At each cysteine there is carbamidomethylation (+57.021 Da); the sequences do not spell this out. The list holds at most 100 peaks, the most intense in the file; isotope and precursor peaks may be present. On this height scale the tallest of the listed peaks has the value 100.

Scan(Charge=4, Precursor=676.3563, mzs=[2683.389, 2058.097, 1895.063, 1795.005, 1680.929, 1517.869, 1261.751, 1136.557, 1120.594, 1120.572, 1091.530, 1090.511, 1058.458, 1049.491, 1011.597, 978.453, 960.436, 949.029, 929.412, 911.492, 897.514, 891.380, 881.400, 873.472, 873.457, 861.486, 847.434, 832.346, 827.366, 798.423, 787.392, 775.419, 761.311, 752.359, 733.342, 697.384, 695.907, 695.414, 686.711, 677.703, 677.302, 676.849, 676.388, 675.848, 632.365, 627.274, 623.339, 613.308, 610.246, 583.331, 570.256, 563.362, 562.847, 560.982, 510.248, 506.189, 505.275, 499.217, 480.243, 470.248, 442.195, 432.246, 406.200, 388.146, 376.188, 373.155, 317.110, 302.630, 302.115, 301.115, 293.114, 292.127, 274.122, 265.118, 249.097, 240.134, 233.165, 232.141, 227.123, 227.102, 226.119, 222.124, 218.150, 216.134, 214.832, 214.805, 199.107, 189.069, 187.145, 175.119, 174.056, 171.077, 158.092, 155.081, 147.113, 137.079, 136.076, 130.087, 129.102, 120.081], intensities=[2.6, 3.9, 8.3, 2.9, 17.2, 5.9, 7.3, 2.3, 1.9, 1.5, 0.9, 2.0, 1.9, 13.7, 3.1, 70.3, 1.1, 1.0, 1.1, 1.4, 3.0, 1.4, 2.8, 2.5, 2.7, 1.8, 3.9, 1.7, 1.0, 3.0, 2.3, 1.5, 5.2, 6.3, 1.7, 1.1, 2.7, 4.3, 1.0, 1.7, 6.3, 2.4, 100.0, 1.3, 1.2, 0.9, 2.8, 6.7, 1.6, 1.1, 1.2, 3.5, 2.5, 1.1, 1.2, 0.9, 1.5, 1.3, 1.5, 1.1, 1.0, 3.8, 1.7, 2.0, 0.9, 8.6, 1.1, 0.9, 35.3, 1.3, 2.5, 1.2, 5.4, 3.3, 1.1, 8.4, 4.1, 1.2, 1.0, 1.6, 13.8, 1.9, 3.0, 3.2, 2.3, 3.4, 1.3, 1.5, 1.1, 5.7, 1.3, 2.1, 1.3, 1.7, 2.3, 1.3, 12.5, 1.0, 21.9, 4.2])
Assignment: EKSDNAYTIYQQHLASRPVNVLR - strong, 90%
Mass error: +0.9 ppm; Share of listed intensity explained: 19%; Bonds covered: 10 of 22; Source protein: glutamate synthase (ferredoxin) (LOC100827937, I1GRK9); Residues: 906-928; Observed mass: 2701.396 Da; Order taken from the database: E1-A6, A15-L22
Fragment ions:
y14+: 1680.929
imm. Y: 136.076
b2-H2O+: 240.134
y16+: 1895.063
y11+: 1261.751
y13+: 1517.869
y1+: 175.119
y12++: 695.414
y17+: 2058.097
y9+: 1011.597
y15++: 897.514
y10++: 562.847
internal SDNA: 388.146
b8-H2O+: 891.380
y1-NH3+: 158.092
imm. Y isotope: 137.079
internal DNA: 301.115
y16+++: 632.365
internal SDN: 317.110
y14+++: 560.982
b4-H2O+: 442.195
y17+++: 686.711
b6-H2O+: 627.274

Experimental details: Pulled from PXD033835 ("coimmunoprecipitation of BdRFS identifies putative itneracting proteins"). The sample derives from Brachypodium distachyon. Sample conditions: material: leaf; health: healthy; extract: co-immunoprecipitation eluate, in-gel trypsin digest. Proteins were subjected to digestion with trypsin. Recorded on Q Exactive HF. Peaks come from MaxQuant's processed lists, in which most multiply charged fragments are given as 1+.